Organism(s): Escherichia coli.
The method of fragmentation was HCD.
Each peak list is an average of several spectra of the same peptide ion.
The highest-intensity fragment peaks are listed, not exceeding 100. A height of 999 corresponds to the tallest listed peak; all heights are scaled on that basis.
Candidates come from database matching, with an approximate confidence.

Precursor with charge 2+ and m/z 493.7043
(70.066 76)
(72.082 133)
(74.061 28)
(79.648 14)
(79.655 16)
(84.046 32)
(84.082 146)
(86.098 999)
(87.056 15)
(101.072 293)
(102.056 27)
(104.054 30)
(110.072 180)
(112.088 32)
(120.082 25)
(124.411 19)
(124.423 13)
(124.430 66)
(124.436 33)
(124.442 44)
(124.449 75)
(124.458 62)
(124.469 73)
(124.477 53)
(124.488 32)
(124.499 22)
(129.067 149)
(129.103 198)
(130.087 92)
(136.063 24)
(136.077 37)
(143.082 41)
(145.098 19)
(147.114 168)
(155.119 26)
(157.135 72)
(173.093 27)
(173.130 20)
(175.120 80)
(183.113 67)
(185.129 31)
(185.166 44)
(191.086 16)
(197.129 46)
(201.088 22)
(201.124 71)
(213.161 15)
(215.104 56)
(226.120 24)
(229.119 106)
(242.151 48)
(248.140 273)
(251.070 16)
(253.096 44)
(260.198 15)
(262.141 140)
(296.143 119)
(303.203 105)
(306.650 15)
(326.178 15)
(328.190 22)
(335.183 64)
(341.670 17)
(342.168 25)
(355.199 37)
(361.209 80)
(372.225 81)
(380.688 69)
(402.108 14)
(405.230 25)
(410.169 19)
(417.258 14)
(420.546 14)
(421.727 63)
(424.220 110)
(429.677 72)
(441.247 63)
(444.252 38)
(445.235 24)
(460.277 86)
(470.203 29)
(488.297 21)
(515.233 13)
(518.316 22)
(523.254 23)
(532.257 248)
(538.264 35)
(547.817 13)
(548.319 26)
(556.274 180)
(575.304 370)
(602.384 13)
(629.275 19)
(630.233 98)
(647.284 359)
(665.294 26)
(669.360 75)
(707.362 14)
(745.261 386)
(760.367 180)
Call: GALDC[Carbamidomethyl]S[Phospho]GVK
P(correct): 99%
Mods: carbamidomethylation on C5 and phosphorylation on S6 | Chemical formula: C36H64N11O17PS | Calculated mass: 985.3940 Da | Bond coverage: 6 of 8 | Source protein: Small ribosomal subunit protein uS12 (rpsL, P0A7S3) | Residues: 100-108
Matched peaks: 72.082: imm V, 84.082: imm K-17, 86.098: imm L/I, 101.072: a2, 129.067: b2, 129.103: y1-18, 130.087: y1-17, 147.114: y1, 157.135: internal AL-28, 185.129: internal AL, 201.124: internal LD-28, 229.119: internal LD, 242.151: b3, 303.203: y3, 372.225: y4-98, 380.688: y7-98^2+, 429.677: y7^2+, 470.203: y4, 532.257: y5-98, 630.233: y5, 647.284: y6-98, 745.261: y6, 760.367: y7-98